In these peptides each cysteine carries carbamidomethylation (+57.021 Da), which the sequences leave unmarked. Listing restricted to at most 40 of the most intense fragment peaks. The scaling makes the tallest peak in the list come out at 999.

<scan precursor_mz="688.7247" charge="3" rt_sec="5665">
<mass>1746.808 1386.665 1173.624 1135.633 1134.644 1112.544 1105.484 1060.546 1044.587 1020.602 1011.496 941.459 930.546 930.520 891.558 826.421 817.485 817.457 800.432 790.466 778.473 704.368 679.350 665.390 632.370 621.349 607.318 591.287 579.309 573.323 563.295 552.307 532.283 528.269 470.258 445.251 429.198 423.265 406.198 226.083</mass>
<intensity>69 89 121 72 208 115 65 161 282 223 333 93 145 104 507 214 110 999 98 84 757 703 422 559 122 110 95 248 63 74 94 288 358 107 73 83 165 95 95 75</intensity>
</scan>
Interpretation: IPHENLLINELILEYLK, probability 90%
Mods: none | Formula: C97H158N22O27 | Mass error: -7.0 ppm | Intensity explained: 62% | Bond coverage: 10 of 16 | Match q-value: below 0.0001 | Measured neutral mass: 2063.152 Da | Order taken from the database: I1-N5, Y15-K17
Labelled peaks: 406.20 (internal LEY) | 423.27 (y3) | 552.31 (y4) | 563.30 (a5) | 591.29 (b5) | 665.39 (y5) | 704.37 (b6) | 778.47 (y6) | 800.43 (b7-NH3) | 817.46 (b7) | 891.56 (y7) | 930.55 (b8) | 1020.60 (y8) | 1044.59 (b9) | 1134.64 (y9) | 1173.62 (b10)

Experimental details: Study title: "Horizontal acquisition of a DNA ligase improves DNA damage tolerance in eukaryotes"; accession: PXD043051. The material is from Adineta vaga. Sample conditions: material: whole animal soluble protein extract. Enzyme used for proteolysis: trypsin. Tandem mass spectra were obtained on timsTOF Pro.